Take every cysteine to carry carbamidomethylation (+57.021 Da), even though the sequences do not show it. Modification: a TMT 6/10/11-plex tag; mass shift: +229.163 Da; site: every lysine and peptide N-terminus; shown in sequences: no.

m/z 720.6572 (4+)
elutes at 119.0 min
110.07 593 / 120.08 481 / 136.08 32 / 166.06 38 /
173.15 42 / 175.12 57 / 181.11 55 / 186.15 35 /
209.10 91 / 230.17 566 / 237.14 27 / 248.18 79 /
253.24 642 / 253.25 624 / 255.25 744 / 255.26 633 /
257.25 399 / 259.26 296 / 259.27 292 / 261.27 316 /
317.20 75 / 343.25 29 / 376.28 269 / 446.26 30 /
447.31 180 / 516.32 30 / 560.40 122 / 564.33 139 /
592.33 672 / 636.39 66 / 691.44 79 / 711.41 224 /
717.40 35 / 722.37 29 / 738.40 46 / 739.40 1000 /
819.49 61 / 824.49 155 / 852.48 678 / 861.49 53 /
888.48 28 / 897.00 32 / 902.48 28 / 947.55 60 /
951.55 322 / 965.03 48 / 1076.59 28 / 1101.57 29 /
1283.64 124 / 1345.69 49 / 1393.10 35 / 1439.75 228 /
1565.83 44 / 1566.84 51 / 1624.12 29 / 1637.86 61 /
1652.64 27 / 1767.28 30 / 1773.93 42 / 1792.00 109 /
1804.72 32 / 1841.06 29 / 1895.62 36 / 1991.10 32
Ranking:
1. SQFFIVHAGTEKEQQMIAK (prob. 0.99)
Modified residues: only the fixed ones
Monoisotopic mass: 2878.5984 Da
Cleavages seen: 13 of 18
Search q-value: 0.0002
Taxon: Mytilus galloprovincialis
Stretches of unproven order: Q2-F3, A8-K12
Peaks accounted for:
110.07 593 <immonium H> / 120.08 481 <immonium F> / 136.08 32 <?> / 166.06 38 <?> /
173.15 42 <?> / 175.12 57 <?> / 181.11 55 <int. HA-CO> / 186.15 35 <?> /
209.10 91 <int. HA> / 230.17 566 <tag ion> / 237.14 27 <int. VH> / 248.18 79 <?> /
253.24 642 <?> / 253.25 624 <?> / 255.25 744 <?> / 255.26 633 <?> /
257.25 399 <?> / 259.26 296 <?> / 259.27 292 <?> / 261.27 316 <?> /
317.20 75 <b1> / 343.25 29 <?> / 376.28 269 <y1> / 446.26 30 <?> /
447.31 180 <y2> / 516.32 30 <?> / 560.40 122 <y3> / 564.33 139 <a3> /
592.33 672 <b3> / 636.39 66 <?> / 691.44 79 <y4> / 711.41 224 <a4> /
717.40 35 <int. TEKE> / 722.37 29 <b4-NH3> / 738.40 46 <?> / 739.40 1000 <b4> /
819.49 61 <y5> / 824.49 155 <a5> / 852.48 678 <b5> / 861.49 53 <?> /
888.48 28 <?> / 897.00 32 <?> / 902.48 28 <?> / 947.55 60 <y6> /
951.55 322 <b6> / 965.03 48 <y13(2+)> / 1076.59 28 <y7> / 1101.57 29 <?> /
1283.64 124 <?> / 1345.69 49 <?> / 1393.10 35 <?> / 1439.75 228 <?> /
1565.83 44 <?> / 1566.84 51 <?> / 1624.12 29 <?> / 1637.86 61 <?> /
1652.64 27 <?> / 1767.28 30 <?> / 1773.93 42 <?> / 1792.00 109 <y12> /
1804.72 32 <?> / 1841.06 29 <?> / 1895.62 36 <?> / 1991.10 32 <?>

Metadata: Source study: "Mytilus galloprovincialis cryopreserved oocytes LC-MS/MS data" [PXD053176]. Sample from Mytilus galloprovincialis. Experimental condition: material: oocytes; multiplexed conditions: seawater control, DMSO 1.5 M, ethylene glycol 1.5 M, each cryoprotectant with flash freezing or monitored slow freezing; fraction: 6. Enzyme used for proteolysis: trypsin. Instrument | LTQ Orbitrap Elite.